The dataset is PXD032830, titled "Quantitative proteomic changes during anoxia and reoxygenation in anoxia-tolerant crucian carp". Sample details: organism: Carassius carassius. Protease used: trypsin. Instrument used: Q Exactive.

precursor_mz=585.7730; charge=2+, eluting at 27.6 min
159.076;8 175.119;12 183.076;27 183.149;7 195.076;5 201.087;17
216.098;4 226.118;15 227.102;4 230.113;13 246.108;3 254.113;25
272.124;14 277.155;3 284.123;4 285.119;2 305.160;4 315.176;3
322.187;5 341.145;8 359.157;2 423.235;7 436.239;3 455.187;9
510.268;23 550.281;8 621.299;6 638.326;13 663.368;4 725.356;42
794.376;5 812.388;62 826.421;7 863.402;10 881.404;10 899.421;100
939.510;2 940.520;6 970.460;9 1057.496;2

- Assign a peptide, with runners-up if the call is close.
  (ac)-ASASSSQSTFR 99%

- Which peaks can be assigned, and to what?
  159.076 SA internal, 175.119 y1, 183.076 b2-H2O, 201.087 b2, 216.098 SQ internal, 246.108 SAS internal, 254.113 b3-H2O, 272.124 b3, 305.160 y2-NH3, 322.187 y2, 341.145 b4-H2O, 359.157 b4, 423.235 y3, 510.268 y4, 621.299 y5-NH3, 638.326 y5, 725.356 y6, 794.376 y7-H2O, 812.388 y7, 881.404 y8-H2O, 899.421 y8, 970.460 y9, 1057.496 y10